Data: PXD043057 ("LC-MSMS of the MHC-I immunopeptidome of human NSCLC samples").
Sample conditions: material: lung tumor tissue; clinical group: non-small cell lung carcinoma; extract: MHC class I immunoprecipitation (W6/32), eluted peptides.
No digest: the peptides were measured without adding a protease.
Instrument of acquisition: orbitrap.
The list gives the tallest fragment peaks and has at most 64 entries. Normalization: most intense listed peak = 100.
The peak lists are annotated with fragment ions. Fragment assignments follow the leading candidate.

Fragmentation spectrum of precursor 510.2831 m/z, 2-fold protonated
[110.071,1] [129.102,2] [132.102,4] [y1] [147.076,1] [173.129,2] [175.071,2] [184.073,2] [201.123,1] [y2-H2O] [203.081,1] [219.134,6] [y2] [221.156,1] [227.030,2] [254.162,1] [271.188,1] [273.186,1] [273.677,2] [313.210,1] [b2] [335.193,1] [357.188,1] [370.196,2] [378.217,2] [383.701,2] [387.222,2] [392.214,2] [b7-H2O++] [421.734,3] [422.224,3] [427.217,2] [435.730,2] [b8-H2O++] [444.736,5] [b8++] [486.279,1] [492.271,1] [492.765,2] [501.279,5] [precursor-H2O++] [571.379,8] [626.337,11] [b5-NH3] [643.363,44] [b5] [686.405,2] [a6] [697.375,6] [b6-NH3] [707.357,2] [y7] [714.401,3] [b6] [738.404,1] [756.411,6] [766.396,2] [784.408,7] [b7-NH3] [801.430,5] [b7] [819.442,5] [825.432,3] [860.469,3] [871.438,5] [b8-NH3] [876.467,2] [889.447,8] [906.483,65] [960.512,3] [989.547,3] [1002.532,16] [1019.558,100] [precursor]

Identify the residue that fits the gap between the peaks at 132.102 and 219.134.
Gap of 87.032 observed, consistent with residue mass 87.032 for serine (S).

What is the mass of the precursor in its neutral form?
In daltons, 1018.552, from (m/z − 1.00728) × 2.

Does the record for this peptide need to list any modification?
No, there is none to report.

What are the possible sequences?
RRKSDASSL, 99%

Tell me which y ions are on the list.
y1, y2 and y7.

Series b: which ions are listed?
b2, b5, b6, b7 and b8.